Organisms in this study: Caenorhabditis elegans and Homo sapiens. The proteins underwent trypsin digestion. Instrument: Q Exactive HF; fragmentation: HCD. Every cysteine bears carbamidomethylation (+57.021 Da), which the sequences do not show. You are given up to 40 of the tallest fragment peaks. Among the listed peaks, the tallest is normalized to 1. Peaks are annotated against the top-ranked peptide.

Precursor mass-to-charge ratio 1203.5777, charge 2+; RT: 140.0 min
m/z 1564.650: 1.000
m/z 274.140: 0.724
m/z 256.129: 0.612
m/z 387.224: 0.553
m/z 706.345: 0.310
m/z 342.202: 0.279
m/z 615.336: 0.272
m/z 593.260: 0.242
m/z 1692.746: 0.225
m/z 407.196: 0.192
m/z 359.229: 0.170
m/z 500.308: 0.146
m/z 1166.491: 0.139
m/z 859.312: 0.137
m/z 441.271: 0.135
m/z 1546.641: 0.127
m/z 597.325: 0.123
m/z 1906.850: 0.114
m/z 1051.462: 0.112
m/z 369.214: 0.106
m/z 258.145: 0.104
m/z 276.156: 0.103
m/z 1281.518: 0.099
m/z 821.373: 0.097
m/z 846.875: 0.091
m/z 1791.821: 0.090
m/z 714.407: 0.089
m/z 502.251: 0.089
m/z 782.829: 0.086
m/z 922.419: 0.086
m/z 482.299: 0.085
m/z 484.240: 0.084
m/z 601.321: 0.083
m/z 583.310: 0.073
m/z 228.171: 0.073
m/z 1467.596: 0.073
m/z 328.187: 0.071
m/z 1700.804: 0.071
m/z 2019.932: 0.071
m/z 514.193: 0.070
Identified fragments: 228.171 int(VK), 256.129 b3-H2O, 258.145 y2-H2O, 274.140 b3, 276.156 y2, 328.187 int(LDV), 342.202 int(ILD), 359.229 a4, 369.214 b4-H2O, 387.224 b4, 407.196 y3, 441.271 int(VILD), 482.299 b5-H2O, 500.308 b5, 514.193 int(PWDD), 593.260 y5, 597.325 b6-H2O, 615.336 b6, 706.345 y6, 714.407 b7, 782.829 y13^2, 821.373 y7, 846.875 y14^2, 922.419 y8, 1051.462 y9, 1166.491 y10, 1281.518 y11, 1467.596 y12, 1546.641 y13-H2O, 1564.650 y13, 1692.746 y14, 1700.804 b15, 1791.821 y15, 1906.850 y16, 2019.932 y17
Plausible peptides:
#1 SSVILDVKPWDDETDLGEMEK | 0.99
Formula: C104H164N24O39S; Intensity explained: 94%; Backbone bonds with an ion: 16 of 20; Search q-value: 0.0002